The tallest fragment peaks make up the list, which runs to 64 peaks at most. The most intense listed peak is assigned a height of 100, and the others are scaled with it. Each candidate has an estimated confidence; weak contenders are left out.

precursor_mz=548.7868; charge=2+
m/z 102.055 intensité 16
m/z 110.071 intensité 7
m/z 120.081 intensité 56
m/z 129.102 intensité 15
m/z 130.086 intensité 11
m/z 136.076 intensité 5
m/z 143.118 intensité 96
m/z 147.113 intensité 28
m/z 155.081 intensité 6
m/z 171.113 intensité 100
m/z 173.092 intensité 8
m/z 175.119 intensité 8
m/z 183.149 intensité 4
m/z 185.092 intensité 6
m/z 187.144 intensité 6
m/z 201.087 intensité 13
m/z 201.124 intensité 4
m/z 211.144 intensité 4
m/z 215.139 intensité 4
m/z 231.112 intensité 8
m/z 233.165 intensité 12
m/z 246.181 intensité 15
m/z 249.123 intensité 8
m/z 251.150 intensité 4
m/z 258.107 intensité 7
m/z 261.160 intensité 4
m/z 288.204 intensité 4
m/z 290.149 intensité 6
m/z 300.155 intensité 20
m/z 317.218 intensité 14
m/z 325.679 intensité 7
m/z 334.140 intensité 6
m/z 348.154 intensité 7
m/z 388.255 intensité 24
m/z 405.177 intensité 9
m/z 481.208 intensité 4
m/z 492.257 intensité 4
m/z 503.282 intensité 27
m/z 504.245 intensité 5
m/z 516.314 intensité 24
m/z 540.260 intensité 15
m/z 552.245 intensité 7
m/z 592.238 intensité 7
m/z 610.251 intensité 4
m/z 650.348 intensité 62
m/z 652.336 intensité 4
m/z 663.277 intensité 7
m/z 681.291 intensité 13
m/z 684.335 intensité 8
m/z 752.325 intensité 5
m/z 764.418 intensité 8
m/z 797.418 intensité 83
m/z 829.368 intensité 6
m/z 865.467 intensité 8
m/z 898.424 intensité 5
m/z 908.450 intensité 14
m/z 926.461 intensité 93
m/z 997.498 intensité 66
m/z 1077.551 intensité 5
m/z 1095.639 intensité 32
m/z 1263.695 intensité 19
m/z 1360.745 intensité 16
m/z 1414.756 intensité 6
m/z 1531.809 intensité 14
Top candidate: VAEFFDAAVK
Confidence: 0.99
Modified residues: none
Theoretical neutral mass: 1095.5601 Da
Observed mass: 1095.559 Da
Order taken from the database: none
Fragment matches: 102.06 (imm(E)), 120.08 (imm(F)), 129.10 (y1-H2O), 130.09 (y1-NH3), 143.12 (a2), 147.11 (y1), 171.11 (b2), 173.09 (internal AE-CO), 201.09 (internal AE), 246.18 (y2), 258.11 (internal DAA), 300.16 (b3), 317.22 (y3), 325.68 (y6++), 334.14 (internal FDA), 348.15 (internal AEF), 388.26 (y4), 405.18 (internal FDAA), 481.21 (internal FFDA), 503.28 (y5), 650.35 (y6), 797.42 (y7), 908.45 (y8-H2O), 926.46 (y8), 997.50 (y9)

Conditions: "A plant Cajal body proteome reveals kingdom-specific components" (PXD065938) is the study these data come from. Organism(s): Nicotiana benthamiana. Sample details: material: leaf nuclear fractions and isolated Cajal bodies; extract: fluorescence-activated sorted nuclei and particles, crosslink reversed; method: label-free, Orbitrap Exploris 480, top20 HCD; pooled peak list. Digestion: trypsin. These are deconvoluted peaks, so an ion of higher charge, the precursor included, can appear at its 1+ m/z.